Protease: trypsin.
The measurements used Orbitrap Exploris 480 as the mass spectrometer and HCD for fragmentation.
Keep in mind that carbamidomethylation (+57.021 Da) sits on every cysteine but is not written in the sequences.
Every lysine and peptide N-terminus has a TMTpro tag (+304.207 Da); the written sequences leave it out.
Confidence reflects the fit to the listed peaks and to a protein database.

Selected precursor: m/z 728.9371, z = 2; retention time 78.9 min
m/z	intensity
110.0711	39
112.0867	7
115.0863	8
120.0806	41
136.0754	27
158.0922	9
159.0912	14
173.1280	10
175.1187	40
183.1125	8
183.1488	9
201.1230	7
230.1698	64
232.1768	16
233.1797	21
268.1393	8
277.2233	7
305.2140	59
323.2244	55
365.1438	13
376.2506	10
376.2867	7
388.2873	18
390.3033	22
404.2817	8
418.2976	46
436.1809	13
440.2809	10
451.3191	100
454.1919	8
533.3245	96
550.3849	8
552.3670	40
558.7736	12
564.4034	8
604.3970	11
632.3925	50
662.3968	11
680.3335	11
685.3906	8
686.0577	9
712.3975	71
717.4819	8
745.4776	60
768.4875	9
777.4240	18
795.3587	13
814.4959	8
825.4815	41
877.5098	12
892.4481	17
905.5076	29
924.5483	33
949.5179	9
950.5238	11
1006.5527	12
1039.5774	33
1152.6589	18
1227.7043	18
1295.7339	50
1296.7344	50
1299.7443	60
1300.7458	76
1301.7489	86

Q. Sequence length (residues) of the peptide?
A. The peptide has 7 residues.

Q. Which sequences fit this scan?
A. LDVLCTK
Confidence in the match: 99%

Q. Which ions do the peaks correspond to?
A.
y1 451.3191
b2 533.3245
y3 712.3975
b4 745.4776
tag ion 305.2140
b3 632.3925
b1 418.2976
y4 825.4815
y2 552.3670
y6 1039.5774
y5 924.5483
b5 905.5076
a1 390.3033
b6 1006.5527
a5 877.5098
a3 604.3970
a4 717.4819

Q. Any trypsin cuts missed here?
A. None were missed.

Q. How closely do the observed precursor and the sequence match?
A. That is an error of -1.4 ppm, since the calculated m/z is 728.9381.

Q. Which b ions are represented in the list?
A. b1, b2, b3, b4, b5 and b6.